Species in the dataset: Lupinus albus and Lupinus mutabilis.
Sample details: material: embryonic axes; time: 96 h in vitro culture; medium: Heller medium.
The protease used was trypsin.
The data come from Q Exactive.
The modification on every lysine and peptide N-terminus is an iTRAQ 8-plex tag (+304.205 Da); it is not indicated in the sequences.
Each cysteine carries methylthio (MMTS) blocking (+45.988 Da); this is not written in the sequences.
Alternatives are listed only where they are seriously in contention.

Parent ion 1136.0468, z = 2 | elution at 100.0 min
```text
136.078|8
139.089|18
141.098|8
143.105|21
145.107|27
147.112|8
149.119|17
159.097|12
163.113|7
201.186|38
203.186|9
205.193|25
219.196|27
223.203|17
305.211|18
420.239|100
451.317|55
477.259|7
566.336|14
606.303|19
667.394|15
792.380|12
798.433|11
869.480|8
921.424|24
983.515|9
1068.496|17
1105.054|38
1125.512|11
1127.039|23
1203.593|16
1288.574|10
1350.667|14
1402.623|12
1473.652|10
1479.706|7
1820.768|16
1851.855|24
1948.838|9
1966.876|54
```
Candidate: N(+0.98)GEWEFGYNAMTDK 0.99
Chemical formula: C87[13C]14H147N23[15N]2O32S
Calculated mass: 2270.0775 Da
Precursor error: +0.7 ppm
Matched intensity: 58%
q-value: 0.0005
Observed mass: 2270.079 Da
Peak annotations:
m/z 451.317: y1
m/z 566.336: y2
m/z 667.394: y3
m/z 798.433: y4
m/z 869.480: y5
m/z 983.515: y6
m/z 1203.593: y8
m/z 1350.667: y9
m/z 1479.706: y10
m/z 1851.855: y13
m/z 420.239: b1
m/z 477.259: b2
m/z 606.303: b3
m/z 792.380: b4
m/z 921.424: b5
m/z 1068.496: b6
m/z 1125.512: b7
m/z 1288.574: b8
m/z 1402.623: b9
m/z 1473.652: b10
m/z 1820.768: b13
m/z 1127.039: precursor-H2O^2
m/z 136.078: Imm-Y
m/z 305.211: cleaved tag